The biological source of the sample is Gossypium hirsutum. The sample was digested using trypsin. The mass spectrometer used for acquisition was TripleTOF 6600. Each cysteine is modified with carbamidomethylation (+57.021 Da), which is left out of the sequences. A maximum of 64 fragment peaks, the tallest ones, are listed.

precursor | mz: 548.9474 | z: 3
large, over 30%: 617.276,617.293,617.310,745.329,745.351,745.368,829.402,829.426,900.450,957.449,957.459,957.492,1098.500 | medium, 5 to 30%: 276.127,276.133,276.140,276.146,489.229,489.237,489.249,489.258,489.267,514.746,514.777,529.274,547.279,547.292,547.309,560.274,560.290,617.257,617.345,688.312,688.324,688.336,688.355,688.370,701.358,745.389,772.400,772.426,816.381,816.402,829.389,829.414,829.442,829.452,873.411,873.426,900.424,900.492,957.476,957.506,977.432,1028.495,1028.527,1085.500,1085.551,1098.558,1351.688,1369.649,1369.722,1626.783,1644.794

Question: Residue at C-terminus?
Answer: The residue is arginine (R).

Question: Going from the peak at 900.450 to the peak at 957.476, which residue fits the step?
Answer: The gap amounts to 57.026; the matching residue is glycine (G) at residue mass 57.021.

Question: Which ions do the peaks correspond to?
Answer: 489.237 = y4; 560.274 = y5; 617.293 = y6; 688.336 = y7; 745.351 = y8; 816.402 = y9; 873.411 = y10; 276.133 = b2; 547.292 = b5; 701.358 = b7; 772.400 = b8; 829.426 = b9; 900.450 = b10; 957.476 = b11; 1028.527 = b12; 1085.551 = b13; 1351.688 = y16-H2O; 529.274 = b5-H2O; 1644.794 = prec

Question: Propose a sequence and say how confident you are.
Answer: FQVTAPGAGAGAGAGQER
Estimated confidence: 90%

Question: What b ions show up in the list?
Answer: b2, b5, b7, b8, b9, b10, b11, b12 and b13.